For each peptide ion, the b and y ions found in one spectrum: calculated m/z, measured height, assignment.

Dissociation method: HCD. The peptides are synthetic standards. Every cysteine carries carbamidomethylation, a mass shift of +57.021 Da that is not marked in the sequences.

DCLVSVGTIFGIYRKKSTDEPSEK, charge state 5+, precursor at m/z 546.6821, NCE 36
147.113[55] y1
276.065[86] b2
276.155[7] y2
363.187[6] y3
389.149[55] b3
460.240[48] y4
488.217[25] b4
489.919[1] y12^3+
527.614[4] y13^3+
546.621[35] y14^3+
574.793[1] y10^2+
575.249[27] b5
589.283[18] y5
595.644[100] y15^3+
613.338[3] b16^3+
652.844[3] y11^2+
667.021[10] y17^3+
686.029[38] y18^3+
704.310[4] y6
719.051[2] y19^3+
734.376[15] y12^2+
790.918[10] y13^2+
805.357[3] y7
819.428[49] y14^2+
892.389[8] y8
892.963[66] y15^2+
949.505[6] y16^2+
1028.539[4] y18^2+

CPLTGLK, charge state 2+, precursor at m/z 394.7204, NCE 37
147.113[87] y1
258.091[7] b2
260.197[25] y2
314.705[16] y6^2+
317.218[53] y3
371.175[24] b3
418.266[100] y4
472.222[1] b4
531.350[57] y5
628.403[42] y6
642.328[1] b6

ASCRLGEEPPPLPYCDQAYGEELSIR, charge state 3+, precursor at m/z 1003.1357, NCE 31
159.076[3] b2
175.119[12] y1
288.203[5] y2
375.235[16] y3
387.682[2] b7^2+
452.203[6] b8^2+
488.319[13] y4
500.729[53] b9^2+
549.256[61] b10^2+
588.292[8] b5
597.782[27] b11^2+
617.362[16] y5
645.314[7] b6
654.324[9] b12^2+
702.851[4] b13^2+
720.825[2] y12^2+
746.404[8] y6
774.356[24] b7
803.426[58] y7
850.883[42] y14^2+
903.399[100] b8
966.489[55] y8
1000.452[23] b9
1004.478[27] y17^2+
1021.459[4] b18^2+
1037.526[32] y9
1053.004[14] y18^2+
1097.504[3] b10
1165.585[24] y10
1280.612[54] y11
1307.641[71] b12
1440.642[19] y12
1567.757[3] b14
1603.706[8] y13
1700.758[33] y14
1910.895[3] y16

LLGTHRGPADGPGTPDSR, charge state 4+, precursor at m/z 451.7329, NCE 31
175.119[7] y1
227.175[11] b2
237.619[62] y4^2+
262.151[100] y2
284.197[2] b3
288.143[2] y5^2+
368.217[2] b7^2+
377.178[31] y3
444.234[1] b14^3+
474.231[70] y4
509.775[12] b10^2+
538.286[42] b11^2+
575.278[2] y5
586.812[6] b12^2+
615.323[29] b13^2+
632.300[6] y6
641.810[1] y13^2+
665.847[1] b14^2+
735.426[1] b7
789.374[5] y16^2+
903.516[1] b9
1018.543[4] b10
1075.564[6] b11

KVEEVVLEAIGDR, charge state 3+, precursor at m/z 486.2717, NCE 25
175.119[8] y1
228.171[1] b2
230.629[13] y4^2+
266.148[8] y5^2+
290.146[6] y2
293.166[1] b5^2+
330.669[5] y6^2+
342.700[8] b6^2+
347.167[100] y3
357.213[1] b3
387.211[20] y7^2+
399.242[13] b7^2+
436.745[1] y8^2+
460.251[61] y4
463.763[26] b8^2+
499.282[16] b9^2+
531.289[81] y5
555.824[1] b10^2+
585.324[43] b5
660.331[61] y6
684.393[96] b6
773.415[21] y7
797.477[37] b7
872.484[1] y8
926.519[22] b8
997.556[24] b9